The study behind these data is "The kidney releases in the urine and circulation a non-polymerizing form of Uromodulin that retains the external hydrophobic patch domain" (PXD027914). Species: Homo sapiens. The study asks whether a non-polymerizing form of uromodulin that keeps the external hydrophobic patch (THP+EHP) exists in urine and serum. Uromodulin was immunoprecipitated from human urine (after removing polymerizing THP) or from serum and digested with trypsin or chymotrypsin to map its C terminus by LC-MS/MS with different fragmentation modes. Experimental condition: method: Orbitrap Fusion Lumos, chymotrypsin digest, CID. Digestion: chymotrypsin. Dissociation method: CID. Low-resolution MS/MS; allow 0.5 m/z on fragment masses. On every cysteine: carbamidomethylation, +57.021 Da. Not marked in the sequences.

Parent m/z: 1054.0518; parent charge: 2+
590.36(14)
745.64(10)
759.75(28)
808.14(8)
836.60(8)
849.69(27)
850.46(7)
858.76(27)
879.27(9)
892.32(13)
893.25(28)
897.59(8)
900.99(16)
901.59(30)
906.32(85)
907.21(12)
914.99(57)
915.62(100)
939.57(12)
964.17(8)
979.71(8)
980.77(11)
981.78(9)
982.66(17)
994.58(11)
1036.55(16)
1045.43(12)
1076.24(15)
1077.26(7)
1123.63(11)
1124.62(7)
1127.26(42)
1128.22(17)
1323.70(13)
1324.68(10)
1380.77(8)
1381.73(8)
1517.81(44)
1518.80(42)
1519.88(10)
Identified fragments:
y5: 590.36
b17++: 808.14
y8: 897.59
b19++: 914.99
b11: 994.58
b12: 1123.63
b12 isotope: 1124.62
b14: 1323.70
b14 isotope: 1324.68
b15: 1380.77
b15 isotope: 1381.73
b16: 1517.81
b16 isotope: 1518.80
Plausible peptides:
- GGRVPGQSGVVESIGHPTLPY: 0.90
Modified residues: none; Formula: C93H147N27O29; Precursor mass error: +1.5 ppm; Share of listed intensity explained: 29%; Cleavages seen: 8 of 20; Protein's organism: Homo sapiens; Measured neutral mass: 2106.089 Da; Peptide ends: one end was not made by the enzyme